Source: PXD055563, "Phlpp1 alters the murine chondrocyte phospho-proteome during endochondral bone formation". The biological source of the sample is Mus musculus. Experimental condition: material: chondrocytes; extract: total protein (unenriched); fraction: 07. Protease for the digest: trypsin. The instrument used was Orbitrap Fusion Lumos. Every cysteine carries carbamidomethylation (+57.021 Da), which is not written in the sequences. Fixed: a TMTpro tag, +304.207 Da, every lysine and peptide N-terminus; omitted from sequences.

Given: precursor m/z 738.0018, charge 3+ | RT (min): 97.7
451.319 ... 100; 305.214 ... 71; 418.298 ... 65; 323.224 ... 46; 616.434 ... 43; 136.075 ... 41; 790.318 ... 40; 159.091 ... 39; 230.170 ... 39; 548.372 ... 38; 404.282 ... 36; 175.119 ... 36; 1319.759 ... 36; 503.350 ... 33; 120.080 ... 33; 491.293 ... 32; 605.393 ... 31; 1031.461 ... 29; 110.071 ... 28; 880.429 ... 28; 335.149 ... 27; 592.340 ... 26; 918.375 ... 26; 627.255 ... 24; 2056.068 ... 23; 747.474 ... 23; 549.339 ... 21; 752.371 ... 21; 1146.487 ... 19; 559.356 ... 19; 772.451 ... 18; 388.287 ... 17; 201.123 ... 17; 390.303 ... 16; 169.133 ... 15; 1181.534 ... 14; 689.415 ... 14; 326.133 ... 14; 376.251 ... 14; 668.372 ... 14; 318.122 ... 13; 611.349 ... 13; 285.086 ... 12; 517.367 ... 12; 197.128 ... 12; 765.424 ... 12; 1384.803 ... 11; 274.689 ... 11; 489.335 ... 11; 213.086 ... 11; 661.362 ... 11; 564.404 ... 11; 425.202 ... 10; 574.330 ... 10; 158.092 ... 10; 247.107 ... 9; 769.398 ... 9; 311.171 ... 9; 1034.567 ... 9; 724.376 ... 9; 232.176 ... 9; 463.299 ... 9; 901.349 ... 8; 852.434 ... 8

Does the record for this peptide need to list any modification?
No reportable modification.

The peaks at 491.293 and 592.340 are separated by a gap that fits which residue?
For a gap of 101.047, the match is threonine (T), with residue mass 101.048.

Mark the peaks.
175.119: y1+, 335.149: y2+, 627.255: y4+, 790.318: y5+, 918.375: y6+, 1031.461: y7+, 1146.487: y8+, 491.293: b1+, 592.340: b2+, 752.371: b3+, 880.429: b4+, 1181.534: b6+, 158.092: y1-NH3+, 318.122: y2-NH3+, 901.349: y6-NH3+, 574.330: b2-H2O+, 463.299: a1+, 724.376: a3+, 852.434: a4+, 136.075: imm. Y, 159.091: imm. W, 305.214: cleaved tag

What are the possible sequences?
WTCQWDLQYYECR
Probability correct: 99%
Alternative assignments: n/a

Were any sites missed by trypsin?
No.

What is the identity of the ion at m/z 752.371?
Peak m/z 752.371 -> b3+: the first 3 residues (WTC), charge 1+.